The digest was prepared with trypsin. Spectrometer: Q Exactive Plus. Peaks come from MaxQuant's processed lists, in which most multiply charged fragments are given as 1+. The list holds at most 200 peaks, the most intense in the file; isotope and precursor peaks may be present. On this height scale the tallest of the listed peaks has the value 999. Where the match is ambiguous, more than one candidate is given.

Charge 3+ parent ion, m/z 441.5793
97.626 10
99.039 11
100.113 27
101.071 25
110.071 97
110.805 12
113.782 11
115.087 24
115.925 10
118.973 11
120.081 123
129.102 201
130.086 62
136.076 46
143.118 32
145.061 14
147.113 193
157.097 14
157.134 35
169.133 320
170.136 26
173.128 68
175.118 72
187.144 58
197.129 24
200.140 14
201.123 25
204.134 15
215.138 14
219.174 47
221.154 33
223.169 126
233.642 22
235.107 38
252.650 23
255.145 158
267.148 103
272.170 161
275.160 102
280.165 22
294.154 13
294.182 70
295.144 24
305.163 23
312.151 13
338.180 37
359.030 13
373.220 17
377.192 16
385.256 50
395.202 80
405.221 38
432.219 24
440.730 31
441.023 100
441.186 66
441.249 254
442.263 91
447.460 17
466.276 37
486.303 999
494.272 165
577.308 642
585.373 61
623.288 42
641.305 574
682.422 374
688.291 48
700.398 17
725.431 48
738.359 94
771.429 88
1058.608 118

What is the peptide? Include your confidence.
1. SIHGVM[Oxidation]PVTIPR (99%)

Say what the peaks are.
mz,ion
110.071,imm. H
129.102,int. GV-CO
157.097,int. GV
169.133,int. PV-CO
170.136,int. PV-CO M+1
173.128,a2+
175.118,y1+
187.144,int. TI-CO
197.129,int. PV
201.123,b2+
215.138,int. TI
255.145,y2-NH3+
272.170,y2+
294.154,int. HGV
312.151,b6-H2O++
338.180,b3+
377.192,b4-H2O+
385.256,y3+
395.202,b4+
466.276,a5+
486.303,y4+
494.272,b5+
577.308,b6-CH4SO+
585.373,y5+
623.288,b6-H2O+
641.305,b6+
682.422,y6+
738.359,b7+
1058.608,y10-CH4SO+